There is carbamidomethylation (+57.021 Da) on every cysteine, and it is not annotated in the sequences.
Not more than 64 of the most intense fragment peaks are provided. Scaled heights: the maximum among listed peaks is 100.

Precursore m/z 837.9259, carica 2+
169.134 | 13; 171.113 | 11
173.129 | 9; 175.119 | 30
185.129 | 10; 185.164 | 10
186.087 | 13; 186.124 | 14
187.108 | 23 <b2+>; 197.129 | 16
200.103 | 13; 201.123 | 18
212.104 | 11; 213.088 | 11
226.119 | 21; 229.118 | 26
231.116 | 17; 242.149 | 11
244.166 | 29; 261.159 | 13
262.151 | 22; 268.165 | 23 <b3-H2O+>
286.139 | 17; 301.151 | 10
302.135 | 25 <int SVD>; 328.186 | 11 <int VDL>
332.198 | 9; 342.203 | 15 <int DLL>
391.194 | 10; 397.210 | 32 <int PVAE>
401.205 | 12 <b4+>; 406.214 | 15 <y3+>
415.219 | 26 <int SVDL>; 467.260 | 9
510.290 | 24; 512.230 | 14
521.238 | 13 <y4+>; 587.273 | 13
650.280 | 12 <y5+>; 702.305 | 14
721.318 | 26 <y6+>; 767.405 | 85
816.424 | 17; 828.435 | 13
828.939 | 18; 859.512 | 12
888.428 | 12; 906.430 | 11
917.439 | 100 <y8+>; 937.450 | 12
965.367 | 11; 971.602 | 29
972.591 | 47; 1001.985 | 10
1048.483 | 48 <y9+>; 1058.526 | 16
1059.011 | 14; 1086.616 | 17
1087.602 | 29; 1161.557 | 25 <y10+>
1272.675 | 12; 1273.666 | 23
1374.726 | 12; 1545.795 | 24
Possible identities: {"VSVDLLMPVAEDCVK": "99%"}
Modified residues: only the fixed ones; Elemental formula: C72H123N17O24S2; Monoisotopic mass: 1673.8368 Da; Error: +0.2 ppm; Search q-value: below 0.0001; Protein: Delta-aminolevulinic acid dehydratase (hemB, Q1LI68); Residues: 57-71; Protein's organism: Cupriavidus metallidurans

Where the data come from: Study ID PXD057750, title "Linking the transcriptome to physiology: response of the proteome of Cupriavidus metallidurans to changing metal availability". Organism: Cupriavidus metallidurans CH34. Experimental condition: medium: Tris-buffered mineral salt medium with sodium gluconate. enzyme=trypsin. MS2 spectra: HCD, acquired on Orbitrap Exploris 480.